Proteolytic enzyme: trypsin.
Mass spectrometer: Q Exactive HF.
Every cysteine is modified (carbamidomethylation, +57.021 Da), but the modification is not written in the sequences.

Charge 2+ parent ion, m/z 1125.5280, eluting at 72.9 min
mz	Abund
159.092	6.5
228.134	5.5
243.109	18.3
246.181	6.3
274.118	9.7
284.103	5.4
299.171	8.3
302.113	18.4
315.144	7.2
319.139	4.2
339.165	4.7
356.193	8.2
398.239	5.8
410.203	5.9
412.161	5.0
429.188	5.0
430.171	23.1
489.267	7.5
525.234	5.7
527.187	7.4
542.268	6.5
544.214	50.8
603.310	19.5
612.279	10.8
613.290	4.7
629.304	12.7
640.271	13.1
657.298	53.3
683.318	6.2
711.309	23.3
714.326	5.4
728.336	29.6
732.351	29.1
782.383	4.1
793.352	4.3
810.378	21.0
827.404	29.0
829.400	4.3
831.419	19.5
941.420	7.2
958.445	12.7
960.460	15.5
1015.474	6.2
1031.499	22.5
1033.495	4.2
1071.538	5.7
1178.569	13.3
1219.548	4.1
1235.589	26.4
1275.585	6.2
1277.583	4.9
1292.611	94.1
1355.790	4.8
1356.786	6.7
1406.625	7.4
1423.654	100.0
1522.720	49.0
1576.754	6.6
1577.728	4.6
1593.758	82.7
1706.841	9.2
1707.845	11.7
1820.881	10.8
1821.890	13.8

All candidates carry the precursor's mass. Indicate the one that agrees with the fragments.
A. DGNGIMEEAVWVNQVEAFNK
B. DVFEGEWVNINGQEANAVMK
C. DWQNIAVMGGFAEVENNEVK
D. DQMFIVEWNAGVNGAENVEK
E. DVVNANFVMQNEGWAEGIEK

DWQNIAVMGGFAEVENNEVK, listed as C. Ion types: b and y; matched: 0 for A, 0 for B, 24 for C, 1 for D and 1 for E.

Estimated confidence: firm, 99%
Labelled peaks: imm. W = 159.092, internal NI = 228.134, internal QN = 243.109, y2 = 246.181, a2 = 274.118, b2-H2O = 284.103, internal NIA = 299.171, b2 = 302.113, internal WQ = 315.144, internal QNI = 356.193, internal NIAV = 398.239, b3-H2O = 412.161, internal WQN = 429.188, b3 = 430.171, y4 = 489.267, b4-NH3 = 527.187, internal WQNI = 542.268, b4 = 544.214, y5 = 603.310, a5 = 629.304, b5-NH3 = 640.271, b5 = 657.298, b6-NH3 = 711.309, b6 = 728.336, y6 = 732.351, b7-NH3 = 810.378, b7 = 827.404, y7 = 831.419, b8-NH3 = 941.420, b8 = 958.445, y8 = 960.460, b9 = 1015.474, y9 = 1031.499, y10 = 1178.569, b11 = 1219.548, y11 = 1235.589, y12-NH3 = 1275.585, y12 = 1292.611, y13-NH3 = 1406.625, y13 = 1423.654, y14 = 1522.720, y15 = 1593.758, y16 = 1706.841, y16 isotope = 1707.845, y17 = 1820.881, y17 isotope = 1821.890